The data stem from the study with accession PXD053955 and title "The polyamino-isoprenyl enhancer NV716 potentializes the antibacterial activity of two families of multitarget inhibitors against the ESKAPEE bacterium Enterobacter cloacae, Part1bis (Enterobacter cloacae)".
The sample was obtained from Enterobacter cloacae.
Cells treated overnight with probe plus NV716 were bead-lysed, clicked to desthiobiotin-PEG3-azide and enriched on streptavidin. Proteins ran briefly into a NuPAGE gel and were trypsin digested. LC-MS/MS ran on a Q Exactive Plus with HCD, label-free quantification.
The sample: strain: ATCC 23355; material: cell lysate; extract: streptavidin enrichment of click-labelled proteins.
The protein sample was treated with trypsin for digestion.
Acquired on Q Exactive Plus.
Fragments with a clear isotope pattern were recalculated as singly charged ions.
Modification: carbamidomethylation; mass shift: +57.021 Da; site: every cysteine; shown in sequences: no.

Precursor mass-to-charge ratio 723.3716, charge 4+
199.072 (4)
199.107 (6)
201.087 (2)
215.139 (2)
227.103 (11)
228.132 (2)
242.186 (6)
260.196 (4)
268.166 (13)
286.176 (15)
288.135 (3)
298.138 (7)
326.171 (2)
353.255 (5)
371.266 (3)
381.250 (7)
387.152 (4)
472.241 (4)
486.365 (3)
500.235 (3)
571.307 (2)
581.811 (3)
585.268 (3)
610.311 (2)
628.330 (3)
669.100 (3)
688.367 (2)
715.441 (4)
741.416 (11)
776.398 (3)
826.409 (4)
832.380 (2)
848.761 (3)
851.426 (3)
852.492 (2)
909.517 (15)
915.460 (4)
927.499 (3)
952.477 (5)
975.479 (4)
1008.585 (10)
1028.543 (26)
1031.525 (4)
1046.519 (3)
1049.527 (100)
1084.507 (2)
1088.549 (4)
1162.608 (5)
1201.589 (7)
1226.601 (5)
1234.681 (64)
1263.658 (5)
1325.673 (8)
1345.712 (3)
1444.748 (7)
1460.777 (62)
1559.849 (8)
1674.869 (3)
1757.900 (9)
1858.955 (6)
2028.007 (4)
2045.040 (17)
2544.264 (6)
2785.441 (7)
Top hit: no peptide assigned
Neutral mass: 2889.457 Da